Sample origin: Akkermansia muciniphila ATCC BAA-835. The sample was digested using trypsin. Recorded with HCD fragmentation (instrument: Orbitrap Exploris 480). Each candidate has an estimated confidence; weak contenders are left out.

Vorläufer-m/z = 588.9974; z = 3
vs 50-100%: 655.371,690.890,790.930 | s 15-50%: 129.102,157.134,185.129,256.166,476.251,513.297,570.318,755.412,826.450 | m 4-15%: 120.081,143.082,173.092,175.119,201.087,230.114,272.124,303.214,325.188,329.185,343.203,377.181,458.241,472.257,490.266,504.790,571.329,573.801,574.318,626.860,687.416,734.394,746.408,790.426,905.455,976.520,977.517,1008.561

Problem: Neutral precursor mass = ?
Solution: 1763.970 Da, i.e. (m/z − 1.00728) × 3.

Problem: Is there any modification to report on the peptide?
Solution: No, none.

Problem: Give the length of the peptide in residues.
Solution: Residue count: 18.

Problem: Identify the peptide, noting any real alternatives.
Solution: LAAEAGLNPATLRGTGPR, 0.99

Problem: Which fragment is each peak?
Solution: int AA = 143.08; a2+ = 157.13; int AT = 173.09; y1+ = 175.12; b2+ = 185.13; int AE = 201.09; b3+ = 256.17; int AAE = 272.12; int LNP = 325.19; y10++ = 513.30; y11++ = 570.32; y12++ = 626.86; y13++ = 655.37; y14++ = 690.89; y15-H2O++ = 746.41; y15++ = 755.41; y16++ = 790.93; y17++ = 826.45; y10-NH3+ = 1008.56

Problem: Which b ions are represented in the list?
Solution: b2 and b3.

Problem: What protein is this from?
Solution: Biotin/lipoyl attachment domain-containing protein (Amuc_0947, B2UQP4), residues 102 to 119.

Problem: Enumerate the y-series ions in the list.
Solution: y1, y10, y11, y12, y13, y14, y15, y16 and y17.